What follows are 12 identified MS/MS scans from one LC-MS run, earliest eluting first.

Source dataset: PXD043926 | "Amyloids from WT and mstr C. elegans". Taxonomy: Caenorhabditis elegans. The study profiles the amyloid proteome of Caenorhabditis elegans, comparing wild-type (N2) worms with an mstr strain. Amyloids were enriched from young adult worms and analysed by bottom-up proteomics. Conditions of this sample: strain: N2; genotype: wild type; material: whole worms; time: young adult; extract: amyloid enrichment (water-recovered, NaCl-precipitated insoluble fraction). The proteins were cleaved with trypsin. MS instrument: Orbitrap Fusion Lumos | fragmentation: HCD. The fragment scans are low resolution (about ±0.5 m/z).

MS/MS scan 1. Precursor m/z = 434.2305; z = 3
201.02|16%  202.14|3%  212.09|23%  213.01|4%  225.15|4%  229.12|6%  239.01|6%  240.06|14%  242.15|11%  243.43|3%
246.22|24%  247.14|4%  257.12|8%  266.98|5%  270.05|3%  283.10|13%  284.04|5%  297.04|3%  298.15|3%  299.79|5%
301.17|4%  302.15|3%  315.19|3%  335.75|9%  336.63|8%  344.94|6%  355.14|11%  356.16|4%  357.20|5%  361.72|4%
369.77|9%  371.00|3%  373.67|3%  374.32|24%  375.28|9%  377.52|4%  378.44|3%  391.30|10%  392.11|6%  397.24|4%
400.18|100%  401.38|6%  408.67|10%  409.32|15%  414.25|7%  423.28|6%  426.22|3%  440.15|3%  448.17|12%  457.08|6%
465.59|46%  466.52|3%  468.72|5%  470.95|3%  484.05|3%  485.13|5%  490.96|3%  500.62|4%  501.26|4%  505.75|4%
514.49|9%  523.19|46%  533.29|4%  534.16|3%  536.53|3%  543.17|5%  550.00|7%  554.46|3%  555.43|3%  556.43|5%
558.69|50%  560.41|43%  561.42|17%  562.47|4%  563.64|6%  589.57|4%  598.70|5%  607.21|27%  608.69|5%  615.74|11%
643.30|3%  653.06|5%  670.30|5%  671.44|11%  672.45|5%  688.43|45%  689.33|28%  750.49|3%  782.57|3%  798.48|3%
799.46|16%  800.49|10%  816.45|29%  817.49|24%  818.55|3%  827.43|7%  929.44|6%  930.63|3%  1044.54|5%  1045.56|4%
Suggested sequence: ANADIQQWKAR
ID confidence: confident, 99%
Chemical formula: C56H89N19O17
Calculated monoisotopic mass: 1299.6684 Da
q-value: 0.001
Neutral mass: 1299.670 Da
Ions assigned: b3-NH3 240.06; y2 246.22; b3 257.12; b4-NH3 355.14; b4-NH3 13C 356.16; y3 374.32; y6++ 408.67; y7++ 465.59; y8++ 523.19; y9++ 558.69; y4 560.41; y4 13C 561.42; y10++ 615.74; y5-NH3 671.44; y5-NH3 13C 672.45; y5 688.43; y6-NH3 799.46; y6-NH3 13C 800.49; y6 816.45; y8 1044.54; y8 13C 1045.56

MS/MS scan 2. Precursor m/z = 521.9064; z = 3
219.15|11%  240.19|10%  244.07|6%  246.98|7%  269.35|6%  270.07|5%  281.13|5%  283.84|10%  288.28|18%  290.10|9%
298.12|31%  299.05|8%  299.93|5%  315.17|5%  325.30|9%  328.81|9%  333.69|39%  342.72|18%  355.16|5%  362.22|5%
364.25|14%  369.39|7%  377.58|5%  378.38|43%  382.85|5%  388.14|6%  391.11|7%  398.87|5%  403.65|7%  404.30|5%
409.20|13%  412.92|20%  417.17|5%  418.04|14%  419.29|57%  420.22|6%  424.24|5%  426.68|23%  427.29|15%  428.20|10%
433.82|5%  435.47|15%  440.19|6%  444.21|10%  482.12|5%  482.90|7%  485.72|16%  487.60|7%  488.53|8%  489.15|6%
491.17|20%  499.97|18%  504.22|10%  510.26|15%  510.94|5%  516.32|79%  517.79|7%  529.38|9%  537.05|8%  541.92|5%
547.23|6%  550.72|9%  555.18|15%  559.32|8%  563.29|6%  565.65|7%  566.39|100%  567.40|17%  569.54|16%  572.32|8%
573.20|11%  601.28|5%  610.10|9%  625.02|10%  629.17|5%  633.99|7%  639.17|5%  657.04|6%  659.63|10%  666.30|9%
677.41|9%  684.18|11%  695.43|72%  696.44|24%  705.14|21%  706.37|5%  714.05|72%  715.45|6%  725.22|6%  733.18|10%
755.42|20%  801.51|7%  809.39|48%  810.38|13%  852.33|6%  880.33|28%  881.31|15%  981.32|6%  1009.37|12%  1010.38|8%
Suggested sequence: HC[Carbamidomethyl]EKEANEFMLR
ID confidence: confident, 99%
Chemical formula: C65H102N20O21S2
Calculated monoisotopic mass: 1562.6970 Da
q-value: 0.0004
Neutral mass: 1562.697 Da
Ions assigned: y4++ 283.84; y2 288.28; b2 298.12; b8+++ 333.69; b5++ 342.72; b6++ 378.38; b3-H2O 409.20; y3 419.29; y3 13C 420.22; b3 427.29; b7++ 435.47; b8++ 499.97; parent-H2O+++ 516.32; y4 566.39; y4 13C 567.40; y9++ 569.54; b9++ 573.20; y10++ 633.99; b5-H2O 666.30; y5-H2O 677.41; y5 695.43; y5 13C 696.44; y11++ 714.05; b6 755.42; y6 809.39; y6 13C 810.38

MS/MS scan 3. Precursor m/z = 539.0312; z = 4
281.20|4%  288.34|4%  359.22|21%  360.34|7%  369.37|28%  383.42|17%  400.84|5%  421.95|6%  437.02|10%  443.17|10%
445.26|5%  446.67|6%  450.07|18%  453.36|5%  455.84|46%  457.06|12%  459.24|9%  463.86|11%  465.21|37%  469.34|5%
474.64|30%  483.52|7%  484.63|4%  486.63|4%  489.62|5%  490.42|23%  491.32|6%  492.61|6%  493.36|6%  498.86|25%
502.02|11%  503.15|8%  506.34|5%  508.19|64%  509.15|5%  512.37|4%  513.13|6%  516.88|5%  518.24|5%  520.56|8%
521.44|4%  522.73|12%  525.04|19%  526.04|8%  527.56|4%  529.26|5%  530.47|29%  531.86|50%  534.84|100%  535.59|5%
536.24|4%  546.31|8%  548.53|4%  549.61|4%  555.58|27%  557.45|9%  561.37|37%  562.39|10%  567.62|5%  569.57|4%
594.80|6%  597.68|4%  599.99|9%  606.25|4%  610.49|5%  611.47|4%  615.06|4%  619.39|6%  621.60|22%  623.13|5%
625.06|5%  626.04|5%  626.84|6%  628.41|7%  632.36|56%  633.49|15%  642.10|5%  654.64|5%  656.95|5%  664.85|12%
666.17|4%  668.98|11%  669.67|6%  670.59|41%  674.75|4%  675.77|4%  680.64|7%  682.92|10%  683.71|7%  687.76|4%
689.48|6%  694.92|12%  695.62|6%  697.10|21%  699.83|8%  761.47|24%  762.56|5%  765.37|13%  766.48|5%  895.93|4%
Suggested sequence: GSDLRVHFKNTHEAAMALR
ID confidence: confident, 99%
Chemical formula: C92H149N31O27S
Calculated monoisotopic mass: 2152.0960 Da
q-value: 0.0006
Neutral mass: 2152.096 Da
Ions assigned: y3 359.22; y3 13C 360.34; b7++ 383.42; y12+++ 463.86; b12+++ 465.21; y4 490.42; b13+++ 508.19; b5 529.26; b14+++ 531.86; parent-H2O++++ 534.84; y10++ 557.45; y5 561.37; y5 13C 562.39; y11++ 621.60; y6 632.36; y6 13C 633.49; y17+++ 670.59; y12++ 694.92; b12++ 697.10; y7 761.47; y7 13C 762.56; b7 765.37; b7 13C 766.48

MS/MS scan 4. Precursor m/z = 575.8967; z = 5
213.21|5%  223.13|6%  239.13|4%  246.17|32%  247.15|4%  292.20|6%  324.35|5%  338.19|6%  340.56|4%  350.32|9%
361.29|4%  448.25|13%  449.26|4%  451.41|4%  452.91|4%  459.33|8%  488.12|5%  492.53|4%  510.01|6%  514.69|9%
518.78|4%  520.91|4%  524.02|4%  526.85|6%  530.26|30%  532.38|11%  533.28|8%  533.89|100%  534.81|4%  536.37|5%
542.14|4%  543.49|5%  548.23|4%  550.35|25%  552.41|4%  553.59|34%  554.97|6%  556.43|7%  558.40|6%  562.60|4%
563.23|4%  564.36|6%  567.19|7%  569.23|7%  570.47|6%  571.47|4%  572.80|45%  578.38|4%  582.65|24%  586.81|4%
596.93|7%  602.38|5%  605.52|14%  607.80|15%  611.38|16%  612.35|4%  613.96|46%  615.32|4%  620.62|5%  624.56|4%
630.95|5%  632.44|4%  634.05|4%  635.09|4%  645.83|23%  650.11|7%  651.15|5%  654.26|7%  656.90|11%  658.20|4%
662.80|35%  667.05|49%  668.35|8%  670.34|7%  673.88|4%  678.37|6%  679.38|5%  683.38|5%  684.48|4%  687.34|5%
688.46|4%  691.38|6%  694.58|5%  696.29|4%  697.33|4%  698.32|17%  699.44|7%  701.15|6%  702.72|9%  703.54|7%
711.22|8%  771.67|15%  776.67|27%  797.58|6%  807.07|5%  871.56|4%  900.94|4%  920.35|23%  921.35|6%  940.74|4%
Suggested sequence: IVHTVPVYKPTVHDWYNKSYSDAR
ID confidence: confident, 99%
Chemical formula: C133H195N35O37
Calculated monoisotopic mass: 2874.4453 Da
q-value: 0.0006
Neutral mass: 2874.447 Da
Ions assigned: b2 213.21; y2 246.17; b3 350.32; y3 361.29; y4 448.25; y4 13C 449.26; y12+++ 514.69; b5-H2O 532.38; b5 550.35; y5 611.38; y5 13C 612.35; y15+++ 613.96; y6 698.32; y6 13C 699.44; y12++ 771.67; y15++ 920.35

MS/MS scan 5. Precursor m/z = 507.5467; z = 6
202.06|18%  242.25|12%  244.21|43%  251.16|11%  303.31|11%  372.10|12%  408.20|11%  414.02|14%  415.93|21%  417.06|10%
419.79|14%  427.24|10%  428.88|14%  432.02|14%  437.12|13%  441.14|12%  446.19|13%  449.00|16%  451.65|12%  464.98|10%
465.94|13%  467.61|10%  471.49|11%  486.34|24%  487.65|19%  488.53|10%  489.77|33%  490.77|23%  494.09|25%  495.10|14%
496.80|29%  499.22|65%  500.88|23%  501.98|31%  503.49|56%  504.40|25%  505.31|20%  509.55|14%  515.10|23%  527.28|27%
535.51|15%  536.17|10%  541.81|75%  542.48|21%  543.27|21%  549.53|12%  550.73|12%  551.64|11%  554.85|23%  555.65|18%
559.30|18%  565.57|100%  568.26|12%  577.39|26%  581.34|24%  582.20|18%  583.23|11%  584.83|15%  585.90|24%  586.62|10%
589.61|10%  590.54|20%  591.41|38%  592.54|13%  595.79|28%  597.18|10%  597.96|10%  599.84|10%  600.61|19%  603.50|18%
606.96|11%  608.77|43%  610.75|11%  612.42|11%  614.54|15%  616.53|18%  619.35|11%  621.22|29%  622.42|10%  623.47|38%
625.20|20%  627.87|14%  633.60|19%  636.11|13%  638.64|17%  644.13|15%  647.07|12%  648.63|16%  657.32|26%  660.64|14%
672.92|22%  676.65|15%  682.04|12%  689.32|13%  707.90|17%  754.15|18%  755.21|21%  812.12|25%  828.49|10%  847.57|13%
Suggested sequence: SNTEETC[Carbamidomethyl]HQEMADYVHHLDHC[Carbamidomethyl]AMPK
ID confidence: confident, 99%
Chemical formula: C124H186N38O44S4
Calculated monoisotopic mass: 3039.2368 Da
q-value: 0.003
Neutral mass: 3039.237 Da
Ions assigned: b2 202.06; y2 244.21; y4 446.19; y12+++ 503.49; y13+++ 541.81; y14+++ 565.57; b10++ 608.77; y10++ 623.47; y13++ 812.12; y14++ 847.57

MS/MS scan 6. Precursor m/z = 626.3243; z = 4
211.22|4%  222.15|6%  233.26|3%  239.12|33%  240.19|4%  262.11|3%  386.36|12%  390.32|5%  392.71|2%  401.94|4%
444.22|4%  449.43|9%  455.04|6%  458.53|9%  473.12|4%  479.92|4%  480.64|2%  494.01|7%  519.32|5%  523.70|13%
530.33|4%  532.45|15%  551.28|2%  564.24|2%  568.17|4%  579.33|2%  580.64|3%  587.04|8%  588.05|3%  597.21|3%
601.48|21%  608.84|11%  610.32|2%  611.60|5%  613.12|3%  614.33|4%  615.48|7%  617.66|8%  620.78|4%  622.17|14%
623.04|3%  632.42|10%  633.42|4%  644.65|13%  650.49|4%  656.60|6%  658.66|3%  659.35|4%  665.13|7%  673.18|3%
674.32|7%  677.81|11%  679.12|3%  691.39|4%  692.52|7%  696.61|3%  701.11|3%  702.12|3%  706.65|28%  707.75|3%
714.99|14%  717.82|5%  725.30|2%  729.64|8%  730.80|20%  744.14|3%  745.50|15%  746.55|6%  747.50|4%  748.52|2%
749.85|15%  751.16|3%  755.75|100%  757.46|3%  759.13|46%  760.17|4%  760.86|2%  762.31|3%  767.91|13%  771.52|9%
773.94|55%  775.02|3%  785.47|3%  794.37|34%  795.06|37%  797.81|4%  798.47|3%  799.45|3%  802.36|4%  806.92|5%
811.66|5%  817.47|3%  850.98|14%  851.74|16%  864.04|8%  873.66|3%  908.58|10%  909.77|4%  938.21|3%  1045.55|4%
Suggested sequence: THFSGSGKLAGGDIEHYLLEKSR
ID confidence: confident, 99%
Chemical formula: C110H172N32O35
Calculated monoisotopic mass: 2501.2663 Da
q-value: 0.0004
Neutral mass: 2501.268 Da
Ions assigned: b2 239.12; y2 262.11; b3 386.36; y3 390.32; b9++ 458.53; y4 519.32; b16+++ 532.45; parent-H2O++++ 622.17; y5 632.42; y5 13C 633.42; y10++ 644.65; b7 674.32; y20+++ 706.65; y12++ 730.80; y6 745.50; y6 13C 746.55; y21+++ 755.75; y13++ 759.13; y14++ 794.37; b8 802.36; y15++ 850.98; y7 908.58; y7 13C 909.77; y8 1045.55

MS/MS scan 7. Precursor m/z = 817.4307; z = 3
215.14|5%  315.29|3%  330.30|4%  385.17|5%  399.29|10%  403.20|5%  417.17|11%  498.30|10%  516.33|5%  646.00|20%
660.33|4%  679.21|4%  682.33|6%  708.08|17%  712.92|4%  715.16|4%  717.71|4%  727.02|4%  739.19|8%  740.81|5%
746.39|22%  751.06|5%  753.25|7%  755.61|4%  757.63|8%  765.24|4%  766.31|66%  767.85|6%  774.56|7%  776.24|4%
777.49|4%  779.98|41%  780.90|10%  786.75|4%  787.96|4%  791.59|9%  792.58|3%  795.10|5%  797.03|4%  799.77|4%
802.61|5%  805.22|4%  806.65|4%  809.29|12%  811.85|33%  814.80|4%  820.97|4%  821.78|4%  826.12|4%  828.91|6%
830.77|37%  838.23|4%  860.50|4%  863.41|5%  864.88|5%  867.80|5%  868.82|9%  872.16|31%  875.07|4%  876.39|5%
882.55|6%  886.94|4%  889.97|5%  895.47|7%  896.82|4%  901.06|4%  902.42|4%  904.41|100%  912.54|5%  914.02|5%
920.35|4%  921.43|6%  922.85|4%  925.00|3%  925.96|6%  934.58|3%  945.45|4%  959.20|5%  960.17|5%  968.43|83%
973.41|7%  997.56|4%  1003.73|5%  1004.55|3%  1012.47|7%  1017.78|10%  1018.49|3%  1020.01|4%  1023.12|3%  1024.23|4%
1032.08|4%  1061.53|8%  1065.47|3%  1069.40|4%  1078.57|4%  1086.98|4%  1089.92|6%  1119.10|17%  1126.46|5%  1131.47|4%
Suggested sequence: ITDSVKFEPGNLAYVTGGRNVGR
ID confidence: confident, 99%
Chemical formula: C107H172N32O34
Calculated monoisotopic mass: 2449.2714 Da
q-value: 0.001
Neutral mass: 2449.270 Da
Ions assigned: b3 330.30; b4-H2O 399.29; b4 417.17; b5-H2O 498.30; b5 516.33; y18+++ 646.00; y20+++ 708.08; y21+++ 746.39; y15++ 766.31; y22+++ 779.98; b7 791.59; b7 13C 792.58; b15-H2O++ 809.29; parent-H2O+++ 811.85; y16++ 830.77; b16++ 868.82; y17++ 904.41; y18++ 968.43; y19++ or b9 1017.78

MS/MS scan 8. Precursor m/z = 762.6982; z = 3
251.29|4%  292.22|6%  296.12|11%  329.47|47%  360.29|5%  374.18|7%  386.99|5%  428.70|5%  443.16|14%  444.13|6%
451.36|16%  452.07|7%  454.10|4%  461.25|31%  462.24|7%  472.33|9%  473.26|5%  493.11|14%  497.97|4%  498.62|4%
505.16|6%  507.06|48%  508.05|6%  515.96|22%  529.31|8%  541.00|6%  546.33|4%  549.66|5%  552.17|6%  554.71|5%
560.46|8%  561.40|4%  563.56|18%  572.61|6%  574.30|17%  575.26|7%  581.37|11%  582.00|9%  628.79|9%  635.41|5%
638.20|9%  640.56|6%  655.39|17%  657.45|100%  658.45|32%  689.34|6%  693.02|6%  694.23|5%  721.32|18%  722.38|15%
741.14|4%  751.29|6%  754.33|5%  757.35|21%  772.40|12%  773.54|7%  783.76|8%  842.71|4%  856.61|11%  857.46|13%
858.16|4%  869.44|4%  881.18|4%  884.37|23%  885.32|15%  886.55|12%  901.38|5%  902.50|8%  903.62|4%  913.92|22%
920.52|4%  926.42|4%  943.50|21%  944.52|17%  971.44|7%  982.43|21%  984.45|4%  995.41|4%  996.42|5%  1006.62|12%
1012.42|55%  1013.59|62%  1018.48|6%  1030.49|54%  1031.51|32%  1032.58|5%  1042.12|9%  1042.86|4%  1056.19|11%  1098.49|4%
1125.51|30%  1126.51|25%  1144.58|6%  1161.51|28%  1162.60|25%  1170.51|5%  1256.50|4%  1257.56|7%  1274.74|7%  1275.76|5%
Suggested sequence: C[Carbamidomethyl]YHIFYQIMSGNDPSLRGK
ID confidence: confident, 99%
Chemical formula: C101H152N28O29S2
Calculated monoisotopic mass: 2285.0721 Da
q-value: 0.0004
Neutral mass: 2285.073 Da
Ions assigned: a2 296.12; y6++ 329.47; y3 360.29; b3-H2O or b6++ 443.16; b3 461.25; b3 13C 462.24; y9++ 472.33; b7++ or y10-H2O++ 507.06; y10++ 515.96; y5 560.46; y5 13C 561.40; b8++ 563.56; b4 574.30; b4 13C 575.26; y11++ 581.37; b9++ or y12-H2O++ 628.79; y12++ 638.20; y17+++ 655.39; y6 657.45; y6 13C 658.45; b5 721.32; y7 772.40; y7 13C 773.54; y14++ 783.76; y8-NH3 869.44; b6 884.37; b6 13C 885.32; y16++ 913.92; y9 943.50; y17++ 982.43; a7 984.45; b7-NH3 995.41; b7 1012.42; y10 1030.49; y10 13C 1031.51; b17++ 1042.12; b8 1125.51; b8 13C 1126.51; y11-NH3 1144.58; y11 1161.51; y11 13C 1162.60; b9 1256.50; y12 1274.74; y12 13C 1275.76

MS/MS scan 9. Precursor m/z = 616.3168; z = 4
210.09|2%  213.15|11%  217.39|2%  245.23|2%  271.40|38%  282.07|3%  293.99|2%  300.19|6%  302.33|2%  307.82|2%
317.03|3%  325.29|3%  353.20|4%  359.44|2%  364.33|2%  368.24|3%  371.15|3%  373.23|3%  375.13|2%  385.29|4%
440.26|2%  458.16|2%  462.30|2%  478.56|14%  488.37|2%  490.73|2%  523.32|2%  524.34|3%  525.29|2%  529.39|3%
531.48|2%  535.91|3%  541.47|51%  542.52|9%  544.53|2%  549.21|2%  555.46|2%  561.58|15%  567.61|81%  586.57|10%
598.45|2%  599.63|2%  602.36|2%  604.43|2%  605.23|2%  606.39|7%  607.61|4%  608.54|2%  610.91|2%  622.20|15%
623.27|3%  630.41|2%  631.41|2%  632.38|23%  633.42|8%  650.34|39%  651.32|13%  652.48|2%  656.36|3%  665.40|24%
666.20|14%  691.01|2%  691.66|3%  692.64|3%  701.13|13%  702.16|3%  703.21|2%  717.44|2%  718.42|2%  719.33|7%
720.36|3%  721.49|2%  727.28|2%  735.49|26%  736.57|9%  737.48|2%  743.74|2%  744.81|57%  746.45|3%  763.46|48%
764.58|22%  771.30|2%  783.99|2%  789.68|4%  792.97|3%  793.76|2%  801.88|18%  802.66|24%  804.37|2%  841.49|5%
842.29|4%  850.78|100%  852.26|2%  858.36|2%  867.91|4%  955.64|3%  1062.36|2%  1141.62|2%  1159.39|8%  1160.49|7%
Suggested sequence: ARSFSTIPDSASATDLWDPRLR
ID confidence: confident, 99%
Chemical formula: C107H168N32O35
Calculated monoisotopic mass: 2461.2350 Da
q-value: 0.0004
Neutral mass: 2461.238 Da
Ions assigned: y4++ 271.40; y7++ 478.56; y4-NH3 524.34; y4 541.47; y4 13C 542.52; b11++ or y15+++ 567.61; y9++ 586.57; b12++ 610.91; y10++ or a6 622.20; b6-H2O 632.38; b6 650.34; b6 13C 651.32; y11++ 665.40; y12++ 701.13; a7 or y13-H2O++ 735.49; y13++ 744.81; b7 763.46; b7 13C 764.58; y14++ or b16-H2O++ 801.88; y15++ 850.78; y7 955.64

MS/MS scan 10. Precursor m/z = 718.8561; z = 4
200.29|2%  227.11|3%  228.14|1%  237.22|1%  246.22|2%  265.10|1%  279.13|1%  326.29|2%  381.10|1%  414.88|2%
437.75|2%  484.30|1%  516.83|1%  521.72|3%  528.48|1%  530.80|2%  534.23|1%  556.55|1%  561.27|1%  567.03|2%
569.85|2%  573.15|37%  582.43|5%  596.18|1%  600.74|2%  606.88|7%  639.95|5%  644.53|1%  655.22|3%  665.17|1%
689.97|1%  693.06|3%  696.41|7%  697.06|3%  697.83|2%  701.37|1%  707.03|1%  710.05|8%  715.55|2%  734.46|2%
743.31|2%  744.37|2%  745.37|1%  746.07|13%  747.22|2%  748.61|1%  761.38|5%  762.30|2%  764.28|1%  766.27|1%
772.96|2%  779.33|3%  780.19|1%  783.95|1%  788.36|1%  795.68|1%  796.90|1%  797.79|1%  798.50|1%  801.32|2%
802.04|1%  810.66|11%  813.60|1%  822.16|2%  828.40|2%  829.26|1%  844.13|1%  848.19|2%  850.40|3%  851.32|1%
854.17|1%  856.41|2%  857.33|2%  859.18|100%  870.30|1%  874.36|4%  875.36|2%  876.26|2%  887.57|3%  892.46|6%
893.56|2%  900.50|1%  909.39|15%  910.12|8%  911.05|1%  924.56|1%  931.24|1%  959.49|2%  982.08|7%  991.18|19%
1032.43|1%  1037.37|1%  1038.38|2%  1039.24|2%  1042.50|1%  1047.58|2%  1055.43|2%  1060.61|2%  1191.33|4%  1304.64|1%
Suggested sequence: QVYDDGTLYTPEVLDMTTEELRKR
ID confidence: confident, 99%
Chemical formula: C124H198N32O44S
Calculated monoisotopic mass: 2871.3960 Da
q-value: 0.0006
Neutral mass: 2871.395 Da
Ions assigned: y14+++ 573.15; y9++ 582.43; y15+++ 606.88; y10++ 639.95; y11++ 696.41; y12++ 746.07; b7-H2O 761.38; b7 779.33; b7 13C 780.19; y13++ 810.66; y14++ 859.18; b8-H2O 874.36; b8-H2O 13C 875.36; b8 892.46; b8 13C 893.56; y15++ 909.39; y16-H2O++ 982.08; y16++ 991.18; b9 1055.43

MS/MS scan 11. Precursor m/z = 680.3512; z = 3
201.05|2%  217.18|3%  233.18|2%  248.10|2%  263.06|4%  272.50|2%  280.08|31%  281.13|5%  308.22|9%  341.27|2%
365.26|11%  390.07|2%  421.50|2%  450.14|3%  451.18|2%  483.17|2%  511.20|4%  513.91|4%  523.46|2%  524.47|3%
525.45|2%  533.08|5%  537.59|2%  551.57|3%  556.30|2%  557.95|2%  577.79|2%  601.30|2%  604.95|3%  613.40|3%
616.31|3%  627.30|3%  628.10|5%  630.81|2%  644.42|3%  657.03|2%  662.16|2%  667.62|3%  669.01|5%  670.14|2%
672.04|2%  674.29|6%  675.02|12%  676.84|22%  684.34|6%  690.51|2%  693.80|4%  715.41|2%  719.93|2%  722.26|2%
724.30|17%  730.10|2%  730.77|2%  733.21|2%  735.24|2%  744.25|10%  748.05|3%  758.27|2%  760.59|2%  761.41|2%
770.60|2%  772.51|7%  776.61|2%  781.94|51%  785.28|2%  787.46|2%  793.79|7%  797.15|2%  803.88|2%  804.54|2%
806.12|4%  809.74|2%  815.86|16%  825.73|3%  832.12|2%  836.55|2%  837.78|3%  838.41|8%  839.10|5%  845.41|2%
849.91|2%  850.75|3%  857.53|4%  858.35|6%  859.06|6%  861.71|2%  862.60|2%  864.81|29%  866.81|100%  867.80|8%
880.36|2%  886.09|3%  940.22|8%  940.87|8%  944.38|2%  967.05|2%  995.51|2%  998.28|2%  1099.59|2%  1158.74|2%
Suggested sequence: C[Carbamidomethyl]FGIDSEEFLKALTRPR
ID confidence: fairly confident, 90%
Chemical formula: C90H143N25O27S
Calculated monoisotopic mass: 2038.0306 Da
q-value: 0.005
Neutral mass: 2038.032 Da
Ions assigned: a2 280.08; b2 308.22; b3 365.26; y12++ 724.30; y14++ 838.41; y15++ 866.81; y16++ 940.22

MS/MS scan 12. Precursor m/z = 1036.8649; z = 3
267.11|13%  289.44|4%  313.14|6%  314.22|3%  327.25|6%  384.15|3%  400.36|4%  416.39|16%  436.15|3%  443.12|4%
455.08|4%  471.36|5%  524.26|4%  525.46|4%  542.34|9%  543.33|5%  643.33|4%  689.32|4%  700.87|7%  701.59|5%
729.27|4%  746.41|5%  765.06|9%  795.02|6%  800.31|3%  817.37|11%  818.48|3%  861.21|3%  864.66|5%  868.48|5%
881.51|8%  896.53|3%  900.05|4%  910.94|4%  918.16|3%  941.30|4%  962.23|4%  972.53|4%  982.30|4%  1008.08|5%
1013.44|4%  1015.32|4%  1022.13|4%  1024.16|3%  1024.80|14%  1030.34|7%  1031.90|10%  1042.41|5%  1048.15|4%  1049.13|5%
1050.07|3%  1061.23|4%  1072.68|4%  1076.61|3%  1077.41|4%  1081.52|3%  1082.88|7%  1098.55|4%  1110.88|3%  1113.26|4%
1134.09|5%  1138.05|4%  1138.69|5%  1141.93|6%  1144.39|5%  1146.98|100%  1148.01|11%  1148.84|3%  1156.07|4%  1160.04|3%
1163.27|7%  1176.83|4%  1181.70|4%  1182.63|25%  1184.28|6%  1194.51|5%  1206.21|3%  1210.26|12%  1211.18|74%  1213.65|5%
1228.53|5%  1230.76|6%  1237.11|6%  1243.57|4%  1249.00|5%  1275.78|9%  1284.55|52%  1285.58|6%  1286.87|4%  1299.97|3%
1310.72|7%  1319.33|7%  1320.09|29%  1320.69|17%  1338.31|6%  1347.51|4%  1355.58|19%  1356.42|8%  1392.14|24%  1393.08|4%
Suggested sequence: SPSQAAFGAPFGSMSVADLGSLTRLEDKIR
ID confidence: fairly confident, 90%
Chemical formula: C135H218N38O44S
Calculated monoisotopic mass: 3107.5710 Da
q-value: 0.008
Neutral mass: 3107.573 Da
Ions assigned: b4 400.36; y3 416.39; b5 471.36; b6 542.34; b7 689.32; b8 746.41; y21+++ 765.06; b9 817.37; b9 13C 818.48; b10-H2O 896.53; y19++ 1024.80; y21++ 1146.98; y10 1230.76; y24++ 1284.55; y25++ 1320.09; y26++ 1355.58